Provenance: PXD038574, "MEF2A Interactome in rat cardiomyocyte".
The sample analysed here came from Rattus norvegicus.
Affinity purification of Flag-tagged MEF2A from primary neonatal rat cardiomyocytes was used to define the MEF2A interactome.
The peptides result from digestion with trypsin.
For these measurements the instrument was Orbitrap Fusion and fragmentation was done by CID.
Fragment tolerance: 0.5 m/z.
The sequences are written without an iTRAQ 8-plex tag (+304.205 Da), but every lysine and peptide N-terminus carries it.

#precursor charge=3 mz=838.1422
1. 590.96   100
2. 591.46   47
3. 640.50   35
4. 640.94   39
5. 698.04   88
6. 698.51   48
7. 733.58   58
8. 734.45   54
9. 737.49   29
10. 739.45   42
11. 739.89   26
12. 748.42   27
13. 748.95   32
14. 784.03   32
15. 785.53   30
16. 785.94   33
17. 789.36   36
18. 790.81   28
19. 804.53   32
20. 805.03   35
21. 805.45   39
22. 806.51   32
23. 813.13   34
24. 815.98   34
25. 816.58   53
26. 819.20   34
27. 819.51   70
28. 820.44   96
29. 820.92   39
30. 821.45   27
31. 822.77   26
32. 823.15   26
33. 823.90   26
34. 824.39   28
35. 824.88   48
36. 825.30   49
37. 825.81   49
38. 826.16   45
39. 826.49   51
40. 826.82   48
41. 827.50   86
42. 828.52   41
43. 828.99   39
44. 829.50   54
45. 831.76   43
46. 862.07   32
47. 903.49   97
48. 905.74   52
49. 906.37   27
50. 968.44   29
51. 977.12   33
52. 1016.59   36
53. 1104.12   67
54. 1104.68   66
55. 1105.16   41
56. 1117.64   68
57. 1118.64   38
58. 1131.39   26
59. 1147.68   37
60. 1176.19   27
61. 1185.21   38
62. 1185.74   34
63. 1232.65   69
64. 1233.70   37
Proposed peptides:
1) KTTLQVDTLNTELAAER picked at isotope +1 (prob. 0.90)
Modified residues: only the fixed ones
Molecular formula: C94[13C]14H187N29[15N]2O36
Calculated mass: 2510.4165 Da
Share of listed intensity explained: 23%
Bonds covered: 8 of 16
Protein: Myosin-10 (Myh10, Q9JLT0)
Residues: 1761-1777
Neutral mass: 2511.405 Da (M+1 peak)
Peak annotations:
1. 590.96   100 = n/a
2. 591.46   47 = n/a
3. 640.50   35 = n/a
4. 640.94   39 = n/a
5. 698.04   88 = n/a
6. 698.51   48 = n/a
7. 733.58   58 = n/a
8. 734.45   54 = n/a
9. 737.49   29 = b1
10. 739.45   42 = n/a
11. 739.89   26 = b8-H2O^2 or b8-NH3^2
12. 748.42   27 = b8^2
13. 748.95   32 = n/a
14. 784.03   32 = n/a
15. 785.53   30 = n/a
16. 785.94   33 = n/a
17. 789.36   36 = y7
18. 790.81   28 = n/a
19. 804.53   32 = n/a
20. 805.03   35 = b9^2
21. 805.45   39 = n/a
22. 806.51   32 = n/a
23. 813.13   34 = n/a
24. 815.98   34 = n/a
25. 816.58   53 = n/a
26. 819.20   34 = n/a
27. 819.51   70 = n/a
28. 820.44   96 = n/a
29. 820.92   39 = n/a
30. 821.45   27 = n/a
31. 822.77   26 = n/a
32. 823.15   26 = n/a
33. 823.90   26 = n/a
34. 824.39   28 = n/a
35. 824.88   48 = n/a
36. 825.30   49 = n/a
37. 825.81   49 = n/a
38. 826.16   45 = n/a
39. 826.49   51 = n/a
40. 826.82   48 = n/a
41. 827.50   86 = n/a
42. 828.52   41 = n/a
43. 828.99   39 = n/a
44. 829.50   54 = n/a
45. 831.76   43 = n/a
46. 862.07   32 = b10^2
47. 903.49   97 = y8
48. 905.74   52 = n/a
49. 906.37   27 = n/a
50. 968.44   29 = b12-H2O^2 or b12-NH3^2
51. 977.12   33 = b12^2
52. 1016.59   36 = y9
53. 1104.12   67 = n/a
54. 1104.68   66 = b15^2
55. 1105.16   41 = n/a
56. 1117.64   68 = y10
57. 1118.64   38 = y10+i
58. 1131.39   26 = n/a
59. 1147.68   37 = n/a
60. 1176.19   27 = n/a
61. 1185.21   38 = n/a
62. 1185.74   34 = n/a
63. 1232.65   69 = y11
64. 1233.70   37 = y11+i